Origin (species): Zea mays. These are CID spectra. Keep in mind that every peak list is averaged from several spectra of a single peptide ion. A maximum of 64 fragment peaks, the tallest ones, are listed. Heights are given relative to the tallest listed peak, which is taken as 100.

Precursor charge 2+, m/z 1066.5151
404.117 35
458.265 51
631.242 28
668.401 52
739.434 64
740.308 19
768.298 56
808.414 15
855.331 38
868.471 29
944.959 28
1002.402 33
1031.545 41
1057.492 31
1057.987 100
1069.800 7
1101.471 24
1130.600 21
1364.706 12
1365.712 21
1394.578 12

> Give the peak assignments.
458.265 y4; 668.401 y6; 739.434 y7; 868.471 y8; 1031.545 y9; 1130.600 y10; 1364.706 y12; 808.414 y14(2+); 944.959 y16(2+); 404.117 b3; 631.242 b5; 768.298 b6; 855.331 b7; 1002.402 b8; 1101.471 b9; 740.308 a6; 1057.492 p-18(2+); 1057.987 p-17(2+)

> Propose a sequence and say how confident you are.
NEC[+57.0215]INHSFVYEAPLPVSR
Probability correct: 99%
Not ruled out: none close

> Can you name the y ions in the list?
y4, y6, y7, y8, y9, y10, y12, y14 and y16.